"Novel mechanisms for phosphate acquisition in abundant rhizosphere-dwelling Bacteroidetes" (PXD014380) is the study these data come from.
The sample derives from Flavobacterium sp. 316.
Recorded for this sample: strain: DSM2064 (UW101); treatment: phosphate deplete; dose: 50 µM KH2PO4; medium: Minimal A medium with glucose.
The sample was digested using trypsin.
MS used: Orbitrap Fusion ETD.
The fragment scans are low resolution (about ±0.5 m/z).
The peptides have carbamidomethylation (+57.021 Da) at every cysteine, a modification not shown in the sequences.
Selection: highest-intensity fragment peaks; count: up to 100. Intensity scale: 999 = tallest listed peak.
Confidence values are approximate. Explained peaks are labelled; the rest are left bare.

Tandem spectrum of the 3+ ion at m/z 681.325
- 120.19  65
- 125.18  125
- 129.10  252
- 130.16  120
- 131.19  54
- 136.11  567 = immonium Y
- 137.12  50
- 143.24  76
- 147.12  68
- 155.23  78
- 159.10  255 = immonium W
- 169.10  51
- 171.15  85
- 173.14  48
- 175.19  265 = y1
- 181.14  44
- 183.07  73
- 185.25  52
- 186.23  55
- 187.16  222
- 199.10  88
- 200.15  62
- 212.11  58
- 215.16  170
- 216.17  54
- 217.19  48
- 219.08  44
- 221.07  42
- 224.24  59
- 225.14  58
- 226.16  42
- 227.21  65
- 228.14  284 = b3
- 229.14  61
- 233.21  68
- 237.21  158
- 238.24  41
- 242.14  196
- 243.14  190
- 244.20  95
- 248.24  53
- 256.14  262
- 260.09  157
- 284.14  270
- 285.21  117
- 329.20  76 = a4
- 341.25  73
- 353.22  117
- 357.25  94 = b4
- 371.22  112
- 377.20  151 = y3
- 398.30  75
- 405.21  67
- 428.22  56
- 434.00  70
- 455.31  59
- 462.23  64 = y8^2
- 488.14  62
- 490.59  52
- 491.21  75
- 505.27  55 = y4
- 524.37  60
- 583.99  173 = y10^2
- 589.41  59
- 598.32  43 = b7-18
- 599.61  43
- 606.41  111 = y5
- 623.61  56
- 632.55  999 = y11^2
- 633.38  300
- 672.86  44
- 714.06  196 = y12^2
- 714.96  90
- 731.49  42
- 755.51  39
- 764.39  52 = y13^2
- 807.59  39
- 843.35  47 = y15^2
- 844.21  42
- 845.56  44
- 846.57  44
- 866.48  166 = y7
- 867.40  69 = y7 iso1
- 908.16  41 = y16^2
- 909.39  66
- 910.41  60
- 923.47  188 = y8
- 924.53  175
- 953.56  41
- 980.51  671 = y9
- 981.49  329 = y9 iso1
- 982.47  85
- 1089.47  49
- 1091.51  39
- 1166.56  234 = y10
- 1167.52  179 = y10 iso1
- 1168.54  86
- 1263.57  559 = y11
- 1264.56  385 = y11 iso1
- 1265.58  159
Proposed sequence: GGLESATYPWGGPYTKSDR
Certainty: 0.99
Chemical formula: C91H132N24O30
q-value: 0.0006
From protein: GldK (pkn1_2, A0A1G5KD68)
Location: 323-341
Order not fixed by the main ion series: G1-L3, S5-A6, P13-Y14, S17-D18